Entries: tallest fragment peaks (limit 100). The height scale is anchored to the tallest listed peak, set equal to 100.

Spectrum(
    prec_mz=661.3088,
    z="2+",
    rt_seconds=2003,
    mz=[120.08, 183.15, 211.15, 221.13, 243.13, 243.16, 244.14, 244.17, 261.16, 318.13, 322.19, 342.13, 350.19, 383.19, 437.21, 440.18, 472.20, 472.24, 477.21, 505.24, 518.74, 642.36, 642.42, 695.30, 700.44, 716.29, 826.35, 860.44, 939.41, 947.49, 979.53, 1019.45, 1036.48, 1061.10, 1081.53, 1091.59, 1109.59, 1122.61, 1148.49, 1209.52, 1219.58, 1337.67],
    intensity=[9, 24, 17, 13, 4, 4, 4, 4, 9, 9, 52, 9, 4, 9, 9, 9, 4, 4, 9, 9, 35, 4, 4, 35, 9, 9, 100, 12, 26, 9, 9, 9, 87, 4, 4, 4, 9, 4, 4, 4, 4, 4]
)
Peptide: DGLPLMEEDFR (secure, 99%)
Mods: none | Formula: C57H88N14O20S | Calculated monoisotopic mass: 1320.6020 Da | Bond coverage: 6 of 10 | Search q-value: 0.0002 | Source protein: UDP-glucuronate decarboxylase (LOC101512340, A0A1S3E861) | Residues: 331-341 | Species: Cicer arietinum | Stretches of unproven order: D1-L3, F10-R11
Assignments: 826.35 [y6] | 1036.48 [y8] | 322.19 [y2] | 518.74 [y8^2+] | 695.30 [y5] | 939.41 [y7] | 183.15 [internal-LP-CO] | 211.15 [internal-LP] | 120.08 [Imm-F] | 383.19 [b4] | 437.21 [y3] | 1019.45 [y8-NH3]

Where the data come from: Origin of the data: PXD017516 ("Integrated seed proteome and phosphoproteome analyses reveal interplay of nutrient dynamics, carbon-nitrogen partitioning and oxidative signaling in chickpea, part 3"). The biological material was derived from Cicer arietinum. The digesting enzyme was trypsin. The peptides were measured on TripleTOF 6600.